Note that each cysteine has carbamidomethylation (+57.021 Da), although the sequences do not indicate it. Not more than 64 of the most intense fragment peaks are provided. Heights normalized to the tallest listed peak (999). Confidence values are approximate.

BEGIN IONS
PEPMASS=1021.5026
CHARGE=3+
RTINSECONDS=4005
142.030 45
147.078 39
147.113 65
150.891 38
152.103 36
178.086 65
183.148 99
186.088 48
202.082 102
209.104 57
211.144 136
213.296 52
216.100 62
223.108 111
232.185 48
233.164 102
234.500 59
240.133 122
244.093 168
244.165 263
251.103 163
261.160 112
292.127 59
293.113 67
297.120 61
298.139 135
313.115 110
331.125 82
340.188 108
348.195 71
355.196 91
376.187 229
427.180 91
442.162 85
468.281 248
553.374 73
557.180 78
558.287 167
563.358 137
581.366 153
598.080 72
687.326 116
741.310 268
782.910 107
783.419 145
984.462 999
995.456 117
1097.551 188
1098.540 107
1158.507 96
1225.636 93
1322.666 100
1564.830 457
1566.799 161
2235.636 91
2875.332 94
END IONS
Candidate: YSSNEQDSIFIDVPLEKLPAEEGQEPK - 90%
Modified residues: none | Monoisotopic mass: 3061.4768 Da | Backbone bonds with an ion: 9 of 26 | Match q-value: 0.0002 | Protein match: Ubiquitin carboxyl-terminal hydrolase (MMYC01_202179, A0A175WBD4) | Species: Madurella mycetomatis | Observed mass: 3061.486 Da
Ions assigned:
y1	147.113
a2	223.108
y2	244.165
b2	251.103
PAE internal	298.139
SNE-18 internal	313.115
SNE internal	331.125
PLE internal	340.188
y3-18	355.196
FID internal	376.187
PAEE internal	427.180
PLEK internal	468.281
y5	558.287
PLEKL internal	581.366
y6	687.326
y14^2	782.910
y14^2 isotope	783.419
y9	984.462
y10	1097.551
y11	1225.636
y14	1564.830

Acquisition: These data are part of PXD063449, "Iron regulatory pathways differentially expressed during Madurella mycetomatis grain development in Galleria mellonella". The analysed material came from Madurella mycetomatis. Experimental condition: strain: MM55; material: mycelia; treatment: iron limitation; time: 7 days; medium: iron-deplete yeast nitrogen base with glucose and glutamine, pH 6.5; extract: SDS lysate, FASP tryptic digest. Protein digestion was performed with trypsin. Mass spectrometer: Q Exactive. Fragmentation method: HCD.